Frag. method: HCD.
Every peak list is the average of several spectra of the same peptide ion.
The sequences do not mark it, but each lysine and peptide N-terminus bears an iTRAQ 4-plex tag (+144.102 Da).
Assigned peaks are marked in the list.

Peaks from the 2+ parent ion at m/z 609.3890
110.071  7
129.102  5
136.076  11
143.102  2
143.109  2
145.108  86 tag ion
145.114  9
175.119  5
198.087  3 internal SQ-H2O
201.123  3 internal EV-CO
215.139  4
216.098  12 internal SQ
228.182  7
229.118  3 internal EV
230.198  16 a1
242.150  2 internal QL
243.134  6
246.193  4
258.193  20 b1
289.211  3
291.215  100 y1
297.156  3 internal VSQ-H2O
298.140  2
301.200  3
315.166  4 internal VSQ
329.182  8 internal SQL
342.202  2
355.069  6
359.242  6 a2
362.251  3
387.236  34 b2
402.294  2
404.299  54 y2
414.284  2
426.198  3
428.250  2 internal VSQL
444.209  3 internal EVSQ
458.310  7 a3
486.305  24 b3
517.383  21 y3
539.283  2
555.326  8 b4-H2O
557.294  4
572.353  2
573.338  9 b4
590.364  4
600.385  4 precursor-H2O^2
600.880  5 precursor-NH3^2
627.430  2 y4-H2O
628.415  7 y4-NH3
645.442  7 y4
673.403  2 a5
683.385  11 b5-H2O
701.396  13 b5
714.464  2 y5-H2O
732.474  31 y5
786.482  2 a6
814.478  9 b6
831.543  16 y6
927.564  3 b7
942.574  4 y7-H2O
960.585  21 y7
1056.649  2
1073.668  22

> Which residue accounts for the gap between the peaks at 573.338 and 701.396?
A gap of 128.058 fits glutamine (Q), residue mass 128.059.

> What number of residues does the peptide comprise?
It contains 8 residues.

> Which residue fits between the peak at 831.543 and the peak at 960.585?
The two peaks differ by 129.042; this matches glutamate (E), residue mass 129.043.

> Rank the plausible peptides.
IEVSQLLK
Posterior probability: 99%